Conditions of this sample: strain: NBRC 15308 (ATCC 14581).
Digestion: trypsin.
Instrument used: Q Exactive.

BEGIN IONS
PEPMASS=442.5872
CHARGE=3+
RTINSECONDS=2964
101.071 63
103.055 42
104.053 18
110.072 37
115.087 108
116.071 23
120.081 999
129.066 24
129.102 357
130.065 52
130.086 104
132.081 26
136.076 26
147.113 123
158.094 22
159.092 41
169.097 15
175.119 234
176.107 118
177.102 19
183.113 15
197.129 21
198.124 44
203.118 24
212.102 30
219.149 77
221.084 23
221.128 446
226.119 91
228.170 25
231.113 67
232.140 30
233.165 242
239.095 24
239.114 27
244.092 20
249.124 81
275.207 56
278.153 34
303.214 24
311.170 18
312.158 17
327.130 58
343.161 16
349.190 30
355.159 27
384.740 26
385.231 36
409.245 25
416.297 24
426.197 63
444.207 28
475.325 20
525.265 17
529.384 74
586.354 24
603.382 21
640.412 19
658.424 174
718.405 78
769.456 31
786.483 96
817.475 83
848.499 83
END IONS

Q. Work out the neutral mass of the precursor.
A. Multiplying (m/z − 1.00728) by 3 gives a neutral mass of 1324.740 Da.

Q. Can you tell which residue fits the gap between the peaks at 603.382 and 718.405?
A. It works out to 115.023, which fits aspartate (D) (residue mass 115.027).

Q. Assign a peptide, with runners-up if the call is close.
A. LFTFVDQTVKK
Estimated confidence: confident

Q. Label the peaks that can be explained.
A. imm. F = 120.081, y1-H2O = 129.102, a2 = 233.165, y1 = 147.113, y1-NH3 = 130.086, y7 = 817.475, y6 = 718.405, imm. Q = 101.071, y2 = 275.207, int VDQT = 444.207, y7^2 = 409.245, y5-NH3 = 586.354, y5 = 603.382, y4 = 475.325, int VDQ = 343.161

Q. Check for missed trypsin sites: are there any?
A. 1, namely after K10.